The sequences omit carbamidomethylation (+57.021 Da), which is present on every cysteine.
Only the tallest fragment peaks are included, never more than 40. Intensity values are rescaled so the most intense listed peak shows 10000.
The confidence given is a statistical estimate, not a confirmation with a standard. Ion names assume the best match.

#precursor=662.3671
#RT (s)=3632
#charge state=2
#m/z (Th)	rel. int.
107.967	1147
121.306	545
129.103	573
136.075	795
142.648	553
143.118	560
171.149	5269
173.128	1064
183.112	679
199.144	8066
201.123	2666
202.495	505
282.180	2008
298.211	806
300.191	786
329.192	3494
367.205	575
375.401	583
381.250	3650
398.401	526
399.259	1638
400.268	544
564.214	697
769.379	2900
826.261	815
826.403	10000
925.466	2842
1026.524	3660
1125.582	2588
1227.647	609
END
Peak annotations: y(3) +GPR = 329.19 | y(7) = 769.38 | y(8) +G = 826.40 | y(9) +V = 925.47 | y(10) +T = 1026.52 | y(11) +V = 1125.58 | b(2) +VV = 199.14 | b(3) +V = 298.21 | b(4) +T = 399.26 | b(4)-H2O = 381.25 | a(2) = 171.15 | int VT-CO = 173.13 | int VT-H2O = 183.11 | int VT = 201.12 | int VVT-H2O = 282.18 | int VVT = 300.19
ID: VVVTVGPVEDGPR
Confidence: high
Lower-ranked matches: none found
Modified residues: none | Backbone bonds with an ion: 6 of 12 | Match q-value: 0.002 | Protein match: NAD(P)-binding domain-containing protein (LOC112284269, A0A2K1L8C3) | Residues: 296-308 | Organism: Physcomitrium patens | Measured neutral mass: 1322.720 Da | Residues the ladder does not order: P7-D10, G11-R13

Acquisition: Species listed for the study: Physcomitrium patens and Arabidopsis thaliana. The peptides result from digestion with trypsin. Acquired on Q Exactive.